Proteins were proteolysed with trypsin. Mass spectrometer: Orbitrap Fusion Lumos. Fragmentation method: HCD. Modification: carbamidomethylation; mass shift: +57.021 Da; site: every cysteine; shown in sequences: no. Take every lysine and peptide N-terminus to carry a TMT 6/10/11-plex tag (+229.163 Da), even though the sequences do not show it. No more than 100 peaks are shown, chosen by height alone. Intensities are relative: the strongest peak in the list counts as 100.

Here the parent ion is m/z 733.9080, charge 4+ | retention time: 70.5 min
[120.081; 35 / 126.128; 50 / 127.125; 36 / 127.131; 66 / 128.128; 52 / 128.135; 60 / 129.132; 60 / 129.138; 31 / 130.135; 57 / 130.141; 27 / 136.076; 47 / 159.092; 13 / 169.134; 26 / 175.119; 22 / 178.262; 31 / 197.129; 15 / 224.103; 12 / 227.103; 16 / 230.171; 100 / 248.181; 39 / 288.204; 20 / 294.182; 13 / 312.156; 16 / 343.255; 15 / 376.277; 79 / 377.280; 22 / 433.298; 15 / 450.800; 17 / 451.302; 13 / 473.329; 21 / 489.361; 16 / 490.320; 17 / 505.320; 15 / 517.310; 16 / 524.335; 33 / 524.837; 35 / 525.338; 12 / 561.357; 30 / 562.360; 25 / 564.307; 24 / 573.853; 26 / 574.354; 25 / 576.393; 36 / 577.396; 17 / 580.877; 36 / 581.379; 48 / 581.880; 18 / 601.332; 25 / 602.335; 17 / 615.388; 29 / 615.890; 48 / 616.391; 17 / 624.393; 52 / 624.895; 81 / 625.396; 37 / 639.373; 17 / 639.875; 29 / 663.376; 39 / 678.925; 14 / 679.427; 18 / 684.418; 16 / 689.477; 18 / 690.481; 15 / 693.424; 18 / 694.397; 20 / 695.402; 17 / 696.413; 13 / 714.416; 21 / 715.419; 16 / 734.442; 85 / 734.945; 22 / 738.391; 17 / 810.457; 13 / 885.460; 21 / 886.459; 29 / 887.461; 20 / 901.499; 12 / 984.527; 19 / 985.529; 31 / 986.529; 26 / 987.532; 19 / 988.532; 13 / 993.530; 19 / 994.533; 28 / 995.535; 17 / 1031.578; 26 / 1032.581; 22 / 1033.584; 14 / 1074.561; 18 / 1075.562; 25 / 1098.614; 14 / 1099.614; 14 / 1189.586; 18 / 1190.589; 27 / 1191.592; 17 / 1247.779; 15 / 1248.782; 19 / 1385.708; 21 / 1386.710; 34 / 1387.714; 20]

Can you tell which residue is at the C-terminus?
Arginine, i.e. R.

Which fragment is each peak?
175.119  y1 +R
288.204  y2 +L
601.332  y5 +SPE
714.416  y6 +I
1074.561  y9 +SSW
1189.586  y10 +D
1385.708  y12 +PV
450.800  b4²⁺
524.335  b5²⁺ +F
580.877  b6²⁺ +L
1247.779  b7 +S
624.393  b7²⁺
615.388  b7-H2O²⁺
312.156  int(PVD)
120.081  immonium F
136.076  immonium Y
159.092  immonium W
230.171  tag ion
126.128  tag reporter
127.125  tag reporter
127.131  tag reporter
128.128  tag reporter
128.135  tag reporter
129.132  tag reporter
129.138  tag reporter
130.135  tag reporter
130.141  tag reporter
451.302  b4²⁺ M+1
524.837  b5²⁺ M+1
525.338  b5²⁺ M+2
581.379  b6²⁺ M+1
581.880  b6²⁺ M+2
602.335  y5 M+1
715.419  y6 M+1
1248.782  b7 M+1
1386.710  y12 M+1
1387.714  y12 M+2

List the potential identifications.
KIEAFLSHYPVDSSWISPELR (prob. 0.98)
Likely interfering peptide: VTYTPMAPGSYLISIK, 3+, precursor 733.76. Ions: y1 376.277, y2 489.361, y3 576.393, y4 689.477, b4 694.397, b7 993.530